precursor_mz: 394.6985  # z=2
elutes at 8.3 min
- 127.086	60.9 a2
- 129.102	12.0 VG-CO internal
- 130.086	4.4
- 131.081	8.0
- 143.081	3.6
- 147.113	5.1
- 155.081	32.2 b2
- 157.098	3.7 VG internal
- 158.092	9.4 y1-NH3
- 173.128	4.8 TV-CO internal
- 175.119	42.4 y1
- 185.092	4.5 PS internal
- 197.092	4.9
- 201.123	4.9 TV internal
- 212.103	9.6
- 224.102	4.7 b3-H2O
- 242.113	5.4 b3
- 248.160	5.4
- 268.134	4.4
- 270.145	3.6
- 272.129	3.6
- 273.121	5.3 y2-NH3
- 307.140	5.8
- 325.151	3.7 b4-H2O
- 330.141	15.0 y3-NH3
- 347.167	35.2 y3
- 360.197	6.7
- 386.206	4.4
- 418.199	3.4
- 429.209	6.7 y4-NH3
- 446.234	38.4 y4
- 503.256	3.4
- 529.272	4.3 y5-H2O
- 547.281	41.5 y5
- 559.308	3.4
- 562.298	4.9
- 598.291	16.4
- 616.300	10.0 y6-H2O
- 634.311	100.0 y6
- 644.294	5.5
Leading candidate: GPSTVGDR
Estimated confidence: 99%
PTMs: none
Formula: C31H53N11O13
Theoretical neutral mass: 787.3824 Da
Precursor mass error: +0.0 ppm
Explained intensity: 81%
Bond coverage: 5 of 7
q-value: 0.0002
From protein: Acetyl-coenzyme A thioesterase (Acot12, Q9DBK0)
Protein's organism: Mus musculus
Neutral mass: 787.382 Da
Order not fixed by the main ion series: G1-P2, G6-D7

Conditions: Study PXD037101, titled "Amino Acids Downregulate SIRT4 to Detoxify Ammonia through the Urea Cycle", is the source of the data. In terms of species, the sample is from Mus musculus. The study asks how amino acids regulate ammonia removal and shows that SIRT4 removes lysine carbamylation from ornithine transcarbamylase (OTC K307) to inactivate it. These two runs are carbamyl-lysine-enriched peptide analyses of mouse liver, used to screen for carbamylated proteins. The sample: material: liver; extract: carbamyl-lysine peptide immunoenrichment. The protein sample was treated with trypsin for digestion. Recorded with HCD fragmentation (instrument: Orbitrap Fusion Lumos).